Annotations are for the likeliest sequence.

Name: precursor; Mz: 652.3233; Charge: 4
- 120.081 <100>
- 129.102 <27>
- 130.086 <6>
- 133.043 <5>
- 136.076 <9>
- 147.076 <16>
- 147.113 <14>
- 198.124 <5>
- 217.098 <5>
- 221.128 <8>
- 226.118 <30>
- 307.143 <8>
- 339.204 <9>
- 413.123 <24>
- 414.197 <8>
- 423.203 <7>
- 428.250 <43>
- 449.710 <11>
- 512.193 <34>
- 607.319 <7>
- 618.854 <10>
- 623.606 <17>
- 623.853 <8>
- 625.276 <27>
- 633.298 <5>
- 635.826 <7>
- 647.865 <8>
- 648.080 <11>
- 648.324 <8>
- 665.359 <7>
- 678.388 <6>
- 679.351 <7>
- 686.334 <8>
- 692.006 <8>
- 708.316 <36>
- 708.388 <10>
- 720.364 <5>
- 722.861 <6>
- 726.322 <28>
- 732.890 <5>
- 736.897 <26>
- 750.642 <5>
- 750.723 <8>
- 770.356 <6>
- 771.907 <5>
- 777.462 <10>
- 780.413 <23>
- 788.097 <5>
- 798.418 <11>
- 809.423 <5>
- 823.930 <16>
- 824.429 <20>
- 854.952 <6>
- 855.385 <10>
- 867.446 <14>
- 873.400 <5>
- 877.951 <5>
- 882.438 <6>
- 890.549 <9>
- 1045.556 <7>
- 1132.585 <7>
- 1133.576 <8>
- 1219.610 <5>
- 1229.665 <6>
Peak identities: 120.081 imm(F), 428.250 y(4), 708.316 b(6)-H2O, 512.193 b(4), 226.118 internal-PQ, 726.322 b(6), 625.276 b(5), 736.897 y(14)++, 413.123 b(3), 780.413 y(15)++, 824.429 y(16)++ M+1, 823.930 y(16)++, 867.446 y(17)++, 777.462 y(7), 855.385 b(7)-H2O, 708.388 y(13)++, 339.204 internal-PQL, 890.549 y(8), 1229.665 y(11), 678.388 y(6), 198.124 internal-PQ-CO, 873.400 b(7), 133.043 imm(C(cam)), 771.907 y(15)-NH3++
Candidate sequences:
1) DC(+57.02)HVLTFSSSGSVSDHLVLHPQLA: confident, 99%
Chemical formula: C113H176N32O37S
Mass error: +1.8 ppm
Matched intensity: 60%
Backbone bonds with an ion: 14 of 23
Stretches of unproven order: D1-H3, S12-V13, S14-H16, L19-H20, P21-A24

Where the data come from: The sample was digested using trypsin. MS/MS on Orbitrap Exploris 480, fragmentation by HCD.